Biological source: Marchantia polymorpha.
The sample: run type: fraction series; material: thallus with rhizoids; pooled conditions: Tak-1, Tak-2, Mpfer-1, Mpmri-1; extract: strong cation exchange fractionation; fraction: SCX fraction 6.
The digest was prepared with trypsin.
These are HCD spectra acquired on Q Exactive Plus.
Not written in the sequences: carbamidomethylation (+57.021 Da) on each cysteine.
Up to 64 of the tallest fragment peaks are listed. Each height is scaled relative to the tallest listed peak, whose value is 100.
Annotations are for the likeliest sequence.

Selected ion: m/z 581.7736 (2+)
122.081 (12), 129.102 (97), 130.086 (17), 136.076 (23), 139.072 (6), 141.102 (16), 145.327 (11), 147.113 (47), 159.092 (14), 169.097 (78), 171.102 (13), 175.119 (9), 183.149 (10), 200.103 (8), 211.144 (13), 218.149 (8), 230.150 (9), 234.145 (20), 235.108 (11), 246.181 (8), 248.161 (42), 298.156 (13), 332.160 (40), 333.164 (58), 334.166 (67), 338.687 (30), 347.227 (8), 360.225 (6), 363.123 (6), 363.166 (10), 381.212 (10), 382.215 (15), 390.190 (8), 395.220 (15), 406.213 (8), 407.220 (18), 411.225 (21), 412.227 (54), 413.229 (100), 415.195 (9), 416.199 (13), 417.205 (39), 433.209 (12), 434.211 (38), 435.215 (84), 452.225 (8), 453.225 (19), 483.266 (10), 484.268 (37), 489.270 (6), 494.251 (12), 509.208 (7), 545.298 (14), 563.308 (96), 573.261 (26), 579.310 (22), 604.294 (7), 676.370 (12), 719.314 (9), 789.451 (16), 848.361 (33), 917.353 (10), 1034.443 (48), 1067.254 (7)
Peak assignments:
- y1-H2O, 129.102
- y1-NH3, 130.086
- y1, 147.113
- imm W, 159.092
- y2, 246.181
- b2-NH3, 298.156
- y3, 360.225
- y4, 489.270
- y8-NH3(2+), 509.208
- parent-NH3(2+), 573.261
- y5, 604.294
- y6, 719.314
- y7, 848.361
- b7, 917.353
- y8, 1034.443
Hits:
* KWEDDENVK | 0.99
Modifications: none
Calculated monoisotopic mass: 1161.5302 Da
Precursor mass error: +2.1 ppm
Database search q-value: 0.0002
Protein's organism: Marchantia polymorpha
Observed mass: 1161.533 Da
Order not shown by the fragments: none